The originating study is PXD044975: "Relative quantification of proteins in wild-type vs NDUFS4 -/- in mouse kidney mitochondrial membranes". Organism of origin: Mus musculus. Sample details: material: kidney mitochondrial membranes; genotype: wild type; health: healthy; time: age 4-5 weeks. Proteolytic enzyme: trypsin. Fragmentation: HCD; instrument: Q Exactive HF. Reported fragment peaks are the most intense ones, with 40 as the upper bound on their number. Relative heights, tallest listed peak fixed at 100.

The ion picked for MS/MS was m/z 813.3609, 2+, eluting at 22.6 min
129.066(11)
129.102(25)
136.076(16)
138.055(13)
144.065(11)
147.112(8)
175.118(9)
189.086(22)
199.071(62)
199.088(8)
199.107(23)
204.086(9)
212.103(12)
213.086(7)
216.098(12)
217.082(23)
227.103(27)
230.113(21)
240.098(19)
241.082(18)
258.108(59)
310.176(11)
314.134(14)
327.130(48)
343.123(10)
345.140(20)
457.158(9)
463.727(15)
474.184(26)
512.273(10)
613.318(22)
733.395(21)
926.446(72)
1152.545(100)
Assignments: {"147.112": "y1", "310.176": "y2", "512.273": "y4", "613.318": "y5", "926.446": "y8", "463.727": "y8^2", "1152.545": "y10", "217.082": "b2", "345.140": "b3", "474.184": "b4", "129.102": "y1-H2O", "199.071": "b2-H2O", "327.130": "b3-H2O", "457.158": "b4-NH3", "189.086": "a2", "199.107": "internal-PT", "212.103": "internal-TQ-H2O", "227.103": "internal-EP", "230.113": "internal-TQ", "240.098": "internal-QE-H2O", "258.108": "internal-QE", "314.134": "internal-PTD", "136.076": "immonium Y"}
Sequence: DTQEPEPTDTTTYK
Certainty: 99%
Modified residues: none; Elemental formula: C68H104N16O30; Theoretical neutral mass: 1624.7104 Da; Backbone bonds with an ion: 8 of 13; Species: Mus musculus; Observed mass: 1624.707 Da